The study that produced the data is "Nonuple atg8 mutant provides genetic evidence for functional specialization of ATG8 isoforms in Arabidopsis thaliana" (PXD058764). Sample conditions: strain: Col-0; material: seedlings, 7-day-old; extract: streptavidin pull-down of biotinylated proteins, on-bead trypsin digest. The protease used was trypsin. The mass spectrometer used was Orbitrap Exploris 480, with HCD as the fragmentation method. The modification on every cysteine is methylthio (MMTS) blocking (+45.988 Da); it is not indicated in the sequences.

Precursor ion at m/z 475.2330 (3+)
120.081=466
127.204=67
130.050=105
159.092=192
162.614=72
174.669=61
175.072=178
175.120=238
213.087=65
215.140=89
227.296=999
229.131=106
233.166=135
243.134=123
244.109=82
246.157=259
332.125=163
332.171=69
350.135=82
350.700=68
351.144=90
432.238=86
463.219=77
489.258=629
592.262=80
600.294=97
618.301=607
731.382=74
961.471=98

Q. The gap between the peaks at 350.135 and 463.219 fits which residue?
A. The spacing comes out at 113.084. That corresponds to leucine or isoleucine (L/I), residue mass 113.084.

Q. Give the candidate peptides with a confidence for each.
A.
1. N(+0.98)SFIETLEGWAR (near certain)

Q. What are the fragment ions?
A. 120.081 = immonium F, 159.092 = immonium W, 175.072 = a2, 175.120 = y1, 215.140 = int(TL), 229.131 = y2-NH3, 243.134 = int(IE), 244.109 = int(GW), 246.157 = y2, 332.125 = b3-H2O, 350.135 = b3, 432.238 = y3, 463.219 = b4, 489.258 = y4, 592.262 = b5, 600.294 = y5-H2O, 618.301 = y5, 731.382 = y6, 961.471 = y8